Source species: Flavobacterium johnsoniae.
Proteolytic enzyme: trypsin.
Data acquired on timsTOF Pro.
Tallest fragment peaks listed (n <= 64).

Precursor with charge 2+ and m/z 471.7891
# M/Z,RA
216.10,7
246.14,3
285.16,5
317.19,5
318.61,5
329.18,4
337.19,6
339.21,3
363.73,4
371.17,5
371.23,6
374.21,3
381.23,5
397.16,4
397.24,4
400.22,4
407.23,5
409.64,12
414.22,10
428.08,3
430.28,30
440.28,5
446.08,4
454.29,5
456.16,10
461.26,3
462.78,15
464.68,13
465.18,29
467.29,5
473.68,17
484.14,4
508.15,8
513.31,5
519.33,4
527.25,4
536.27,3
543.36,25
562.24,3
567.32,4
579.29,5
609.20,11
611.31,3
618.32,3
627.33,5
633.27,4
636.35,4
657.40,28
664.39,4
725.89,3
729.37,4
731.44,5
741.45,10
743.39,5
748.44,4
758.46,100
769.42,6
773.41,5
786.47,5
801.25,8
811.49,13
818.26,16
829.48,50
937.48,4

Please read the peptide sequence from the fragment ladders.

The 2+ precursor ion, m/z 471.7891, has neutral mass 941.564 Da.

Take water plus a proton (19.018) as the start and read the y series from the C-terminus:
y? 317.19: +298.17 = a gap that this step does not resolve
y? 430.28: +113.09 = L/I
y? 543.36: +113.08 = L/I
y? 657.40: +114.04 = N
y? 758.46: +101.06 = T
y? 829.48: +71.02 = A
Interval from the last y ion to the full peptide (MH+): 113.09 = L/I

We read the b series from the N-terminus, starting from a proton (1.007):
b? 400.22: +399.21 = a gap that this step does not resolve
b? 513.31: +113.09 = L/I

Combined: LATNLL{298.17}. These steps give only the mass of each gap. Mass does not tell L from I, so L stands for either.

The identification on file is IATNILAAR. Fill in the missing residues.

AAR accounts for the 298.17 gap (calc. 298.175).
The whole peptide comes to 941.566 Da, against 941.564 measured.

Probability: 99%
Fragment matches:
mz,ion
216.10,internal TN
317.19,y3
400.22,b4
430.28,y4
462.78,precursor-H2O++
513.31,b5
543.36,y5
657.40,y6
758.46,y7
811.49,y8-H2O
829.48,y8